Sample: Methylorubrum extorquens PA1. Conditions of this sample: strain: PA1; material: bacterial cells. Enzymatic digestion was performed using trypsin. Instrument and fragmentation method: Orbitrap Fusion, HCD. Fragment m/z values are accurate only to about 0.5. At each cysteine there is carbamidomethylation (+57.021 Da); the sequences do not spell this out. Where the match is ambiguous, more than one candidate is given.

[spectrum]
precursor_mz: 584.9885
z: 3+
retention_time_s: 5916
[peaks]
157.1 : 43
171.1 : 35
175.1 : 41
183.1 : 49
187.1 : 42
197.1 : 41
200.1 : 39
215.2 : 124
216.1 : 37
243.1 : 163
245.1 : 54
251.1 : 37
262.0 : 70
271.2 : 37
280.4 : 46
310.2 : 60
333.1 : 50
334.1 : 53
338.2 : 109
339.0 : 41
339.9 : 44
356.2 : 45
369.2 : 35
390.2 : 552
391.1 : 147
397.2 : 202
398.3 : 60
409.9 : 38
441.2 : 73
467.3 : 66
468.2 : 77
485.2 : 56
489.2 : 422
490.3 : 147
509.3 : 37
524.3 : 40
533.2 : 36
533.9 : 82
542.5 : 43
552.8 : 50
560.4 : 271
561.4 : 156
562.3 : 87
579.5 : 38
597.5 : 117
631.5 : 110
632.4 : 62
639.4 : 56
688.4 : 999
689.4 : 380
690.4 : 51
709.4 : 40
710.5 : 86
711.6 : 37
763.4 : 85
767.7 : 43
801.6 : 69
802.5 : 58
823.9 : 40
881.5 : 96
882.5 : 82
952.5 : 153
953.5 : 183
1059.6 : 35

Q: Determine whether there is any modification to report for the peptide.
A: No.

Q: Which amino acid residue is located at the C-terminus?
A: Arginine (R).

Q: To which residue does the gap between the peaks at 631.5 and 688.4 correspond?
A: Gap of 56.9 observed, consistent with residue mass 57.0 for glycine (G).

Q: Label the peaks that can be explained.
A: 175.1 (y1 +R); 390.2 (y4 +GAS); 489.2 (y5 +V); 560.4 (y6 +A); 631.5 (y7 +A); 688.4 (y8 +G); 801.6 (y9 +L); 243.1 (b2 +EL); 356.2 (b3 +I); 881.5 (b8); 952.5 (b9 +A); 597.5 (b12^2 +LGA); 157.1 (y1-18); 338.2 (b3-18); 467.3 (b4-18); 552.8 (b11-18^2); 215.2 (a2); 391.1 (y4 M+1); 490.3 (y5 M+1); 689.4 (y8 M+1)

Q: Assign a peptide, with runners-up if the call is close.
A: ELIEPLADALGAAVGASR (prob. 99%)

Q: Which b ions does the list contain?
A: b2, b3, b8, b9 and b12.

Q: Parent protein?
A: Electron transfer flavoprotein subunit alpha (KEC54_08895, A0AAX3WJC6), residues 213 to 230; it is shared, with other genes numbering 2.

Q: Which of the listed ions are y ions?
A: y1, y4, y5, y6, y7, y8 and y9.